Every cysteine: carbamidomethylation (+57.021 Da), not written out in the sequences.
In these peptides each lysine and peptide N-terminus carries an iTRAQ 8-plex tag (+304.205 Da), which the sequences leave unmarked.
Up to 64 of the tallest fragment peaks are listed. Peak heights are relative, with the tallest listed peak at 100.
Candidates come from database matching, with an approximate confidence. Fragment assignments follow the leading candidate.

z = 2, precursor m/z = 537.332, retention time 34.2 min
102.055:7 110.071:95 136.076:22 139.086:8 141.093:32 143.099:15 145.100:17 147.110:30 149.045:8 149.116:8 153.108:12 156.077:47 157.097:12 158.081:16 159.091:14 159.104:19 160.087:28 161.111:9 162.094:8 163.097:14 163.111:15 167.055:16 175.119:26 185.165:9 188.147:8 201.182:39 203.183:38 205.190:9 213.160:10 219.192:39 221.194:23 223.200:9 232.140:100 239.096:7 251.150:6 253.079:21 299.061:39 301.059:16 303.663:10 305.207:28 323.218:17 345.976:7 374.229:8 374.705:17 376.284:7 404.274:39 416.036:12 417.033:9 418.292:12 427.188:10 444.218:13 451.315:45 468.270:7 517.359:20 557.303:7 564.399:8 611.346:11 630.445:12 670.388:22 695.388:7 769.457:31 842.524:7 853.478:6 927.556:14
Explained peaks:
y2 232.140
b1 404.274
y1 175.119
y6 670.388
b2 517.359
y4 444.218
b3 630.445
y4-NH3 427.188
y5 557.303
a1 376.284
b5 842.524
Best hit: VLLPDGR - very likely
Elemental formula: C41[13C]7H84N13[15N]O13; Monoisotopic mass: 1072.6547 Da; Matched intensity: 21%; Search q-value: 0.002; Residues the ladder does not order: P4-D5

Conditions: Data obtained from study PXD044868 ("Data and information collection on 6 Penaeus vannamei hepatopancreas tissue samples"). The specimen is from Penaeus vannamei. Digestion enzyme: trypsin. Data were collected on Q Exactive HF.